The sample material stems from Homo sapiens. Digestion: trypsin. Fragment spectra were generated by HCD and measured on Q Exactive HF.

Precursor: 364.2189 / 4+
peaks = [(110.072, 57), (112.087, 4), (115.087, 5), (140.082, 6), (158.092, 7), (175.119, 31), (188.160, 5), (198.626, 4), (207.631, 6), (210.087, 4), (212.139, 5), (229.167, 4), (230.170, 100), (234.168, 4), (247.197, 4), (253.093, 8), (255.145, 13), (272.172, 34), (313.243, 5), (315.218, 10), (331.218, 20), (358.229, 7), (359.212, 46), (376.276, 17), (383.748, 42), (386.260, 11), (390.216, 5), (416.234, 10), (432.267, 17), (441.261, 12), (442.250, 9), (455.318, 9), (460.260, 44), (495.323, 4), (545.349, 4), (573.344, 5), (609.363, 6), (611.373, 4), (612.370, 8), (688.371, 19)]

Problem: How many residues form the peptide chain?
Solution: 8 residues.

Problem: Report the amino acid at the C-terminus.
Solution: Arginine, written R.

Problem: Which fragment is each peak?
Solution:
| m/z | ion |
|---|---|
| 110.072 | H immonium |
| 112.087 | R-NH3 immonium |
| 158.092 | y1-NH3 |
| 175.119 | y1 |
| 230.170 | whole tag |
| 253.093 | int(DH) |
| 255.145 | y2-NH3 |
| 272.172 | y2 |
| 315.218 | y3^2 |
| 331.218 | a1 |
| 359.212 | b1 |
| 383.748 | y4^2 |
| 432.267 | a2 |
| 441.261 | y5^2 |
| 442.250 | b2-H2O |
| 455.318 | int(K[TMT6plex]P) |
| 460.260 | b2 |
| 495.323 | int(HK[TMT6plex]) |
| 545.349 | a3 |
| 573.344 | b3 |
| 688.371 | b4 |

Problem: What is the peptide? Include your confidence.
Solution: [TMT6plex]-ETLDHK[TMT6plex]PR
Chance of being right: 0.99